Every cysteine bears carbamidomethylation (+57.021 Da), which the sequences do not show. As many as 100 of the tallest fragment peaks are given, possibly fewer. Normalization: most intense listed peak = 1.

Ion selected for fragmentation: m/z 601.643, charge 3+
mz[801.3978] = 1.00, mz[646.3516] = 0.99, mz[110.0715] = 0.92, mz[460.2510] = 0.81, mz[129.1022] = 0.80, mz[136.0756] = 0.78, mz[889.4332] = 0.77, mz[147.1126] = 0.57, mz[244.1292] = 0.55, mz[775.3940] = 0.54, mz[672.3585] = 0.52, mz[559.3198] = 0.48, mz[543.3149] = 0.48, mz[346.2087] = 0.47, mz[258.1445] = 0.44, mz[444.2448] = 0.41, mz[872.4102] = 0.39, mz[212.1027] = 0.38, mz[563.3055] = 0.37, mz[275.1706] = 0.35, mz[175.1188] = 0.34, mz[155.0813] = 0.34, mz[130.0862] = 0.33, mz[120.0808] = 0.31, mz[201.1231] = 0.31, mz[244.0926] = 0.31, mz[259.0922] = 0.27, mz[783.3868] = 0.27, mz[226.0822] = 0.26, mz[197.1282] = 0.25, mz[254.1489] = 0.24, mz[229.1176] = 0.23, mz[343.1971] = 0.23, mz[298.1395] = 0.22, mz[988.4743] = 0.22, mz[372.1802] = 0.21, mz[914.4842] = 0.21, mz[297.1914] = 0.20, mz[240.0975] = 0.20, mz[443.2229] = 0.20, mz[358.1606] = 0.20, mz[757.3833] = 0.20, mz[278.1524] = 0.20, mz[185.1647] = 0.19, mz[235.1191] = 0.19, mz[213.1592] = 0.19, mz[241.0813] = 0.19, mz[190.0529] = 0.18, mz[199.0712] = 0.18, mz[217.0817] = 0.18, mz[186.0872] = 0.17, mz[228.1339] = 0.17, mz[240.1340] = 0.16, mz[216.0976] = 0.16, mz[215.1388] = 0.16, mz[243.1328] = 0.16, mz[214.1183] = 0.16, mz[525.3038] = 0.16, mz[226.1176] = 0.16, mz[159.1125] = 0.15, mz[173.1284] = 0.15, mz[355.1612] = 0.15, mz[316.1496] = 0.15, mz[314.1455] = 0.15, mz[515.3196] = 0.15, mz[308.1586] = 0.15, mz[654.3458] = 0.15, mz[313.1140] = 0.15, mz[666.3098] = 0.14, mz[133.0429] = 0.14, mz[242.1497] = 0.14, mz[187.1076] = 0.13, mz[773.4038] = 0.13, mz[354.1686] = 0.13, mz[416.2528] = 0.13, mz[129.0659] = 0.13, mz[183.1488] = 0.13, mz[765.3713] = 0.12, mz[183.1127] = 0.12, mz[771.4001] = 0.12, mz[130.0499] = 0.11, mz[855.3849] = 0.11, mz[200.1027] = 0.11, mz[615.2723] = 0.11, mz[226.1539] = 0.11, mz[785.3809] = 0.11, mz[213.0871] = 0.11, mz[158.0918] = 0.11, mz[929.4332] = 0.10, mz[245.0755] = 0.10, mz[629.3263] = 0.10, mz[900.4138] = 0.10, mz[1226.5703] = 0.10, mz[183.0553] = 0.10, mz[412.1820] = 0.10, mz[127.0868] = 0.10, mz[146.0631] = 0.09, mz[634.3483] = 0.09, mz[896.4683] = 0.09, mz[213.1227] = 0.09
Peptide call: KDTVVEEINESVNAQK
How sure: near certain, 98%
Lower-ranked matches: none
Molecular formula: C75H127N21O30; Explained intensity: 64%; From protein: ATPase family AAA domain-containing protein 3A homolog (LOC118262575, A0A9R0CUQ8); Measured neutral mass: 1801.907 Da
Matched peaks: y_1-H2O (129.1022) | y_1-NH3 (130.0862) | y_1 (147.1126) | internal NA-CO (158.0918) | internal SV-CO (159.1125) | internal TV-CO (173.1284) | internal TV-H2O (183.1127) | internal NA (186.0872) | internal SV (187.1076) | internal DT-H2O (199.0712) | internal AQ (200.1027) | internal TV (201.1231) | internal VN (214.1183) | internal EI-CO (215.1388) | internal NE-CO (216.0976) | internal DT (217.0817) | internal NE-H2O (226.0822) | b_2-H2O (226.1176) | internal IN (228.1339) | internal VE (229.1176) | internal EE-H2O (241.0813) | internal EI (243.1328) | internal NE (244.0926) | b_2 (244.1292) | y_2-NH3 (258.1445) | internal EE (259.0922) | y_2 (275.1706) | internal DTV-H2O (298.1395) | internal NAQ (314.1455) | internal DTV (316.1496) | y_3 (346.2087) | internal VEE (358.1606) | a_4 (416.2528) | y_4-NH3 (443.2229) | b_4 (444.2448) | y_4 (460.2510) | a_5 (515.3196) | b_5-H2O (525.3038) | b_5 (543.3149) | y_5 (559.3198) | y_6-NH3 (629.3263) | y_6 (646.3516) | b_6-H2O (654.3458) | b_6 (672.3585) | y_7-H2O (757.3833) | y_14-H2O++ (771.4001) | a_7 (773.4038) | y_7 (775.3940) | b_7-H2O (783.3868) | b_7 (801.3978) | y_8-NH3 (872.4102) | y_8 (889.4332) | b_8-H2O (896.4683) | b_8 (914.4842)

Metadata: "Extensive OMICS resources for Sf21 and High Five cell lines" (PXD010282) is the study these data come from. Species in the dataset: Spodoptera frugiperda and Trichoplusia ni. Conditions of this sample: strain: Sf21; material: cells; extract: tryptic peptides, high pH reversed-phase prefractionated; method: MaxQuant Andromeda peak list, HCD FTMS. The protease used was trypsin. Multiply charged fragments may be listed at their singly charged m/z, since the data were charge-deconvoluted.